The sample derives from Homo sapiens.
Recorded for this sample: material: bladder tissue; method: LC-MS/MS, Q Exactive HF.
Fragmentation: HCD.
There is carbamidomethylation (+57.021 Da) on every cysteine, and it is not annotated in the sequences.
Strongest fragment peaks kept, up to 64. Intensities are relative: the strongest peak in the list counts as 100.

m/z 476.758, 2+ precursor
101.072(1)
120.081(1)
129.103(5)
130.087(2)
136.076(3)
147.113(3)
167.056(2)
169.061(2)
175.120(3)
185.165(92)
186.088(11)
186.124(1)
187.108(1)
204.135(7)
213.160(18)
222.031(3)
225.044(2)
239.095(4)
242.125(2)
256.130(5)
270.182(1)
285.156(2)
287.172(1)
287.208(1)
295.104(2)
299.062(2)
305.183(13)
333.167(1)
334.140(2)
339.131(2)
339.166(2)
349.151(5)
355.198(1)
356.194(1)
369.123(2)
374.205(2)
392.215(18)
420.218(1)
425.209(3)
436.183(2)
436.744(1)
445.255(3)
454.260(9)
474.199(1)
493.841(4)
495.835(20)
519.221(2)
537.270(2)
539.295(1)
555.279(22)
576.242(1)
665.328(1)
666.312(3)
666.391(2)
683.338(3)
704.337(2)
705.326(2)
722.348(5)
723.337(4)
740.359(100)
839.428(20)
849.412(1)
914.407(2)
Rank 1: LVGQYSTGK (confidence 99%)
Formula: C42H69N11O14 | Theoretical neutral mass: 951.5025 Da | Explained intensity: 79% | Cleavages seen: 8 of 8 | Residues whose order the peaks leave open: none
Fragment annotation:
101.072(1) [Imm-Q]
120.081(1) [?]
129.103(5) [y1-H2O]
130.087(2) [y1-NH3]
136.076(3) [Imm-Y]
147.113(3) [y1]
167.056(2) [?]
169.061(2) [?]
175.120(3) [?]
185.165(92) [a2]
186.088(11) [internal GQ]
186.124(1) [y2-H2O]
187.108(1) [y2-NH3]
204.135(7) [y2]
213.160(18) [b2]
222.031(3) [?]
225.044(2) [?]
239.095(4) [?]
242.125(2) [?]
256.130(5) [?]
270.182(1) [b3]
285.156(2) [internal VGQ]
287.172(1) [y3-H2O]
287.208(1) [?]
295.104(2) [?]
299.062(2) [?]
305.183(13) [y3]
333.167(1) [y6-H2O^2+]
334.140(2) [?]
339.131(2) [?]
339.166(2) [?]
349.151(5) [internal GQY]
355.198(1) [?]
356.194(1) [?]
369.123(2) [?]
374.205(2) [y4-H2O]
392.215(18) [y4]
420.218(1) [y8^2+]
425.209(3) [?]
436.183(2) [internal GQYS]
436.744(1) [?]
445.255(3) [?]
454.260(9) [?]
474.199(1) [?]
493.841(4) [?]
495.835(20) [?]
519.221(2) [?]
537.270(2) [y5-H2O]
539.295(1) [?]
555.279(22) [y5]
576.242(1) [?]
665.328(1) [y6-H2O]
666.312(3) [y6-NH3]
666.391(2) [?]
683.338(3) [y6]
704.337(2) [?]
705.326(2) [?]
722.348(5) [y7-H2O]
723.337(4) [y7-NH3]
740.359(100) [y7]
839.428(20) [y8]
849.412(1) [?]
914.407(2) [?]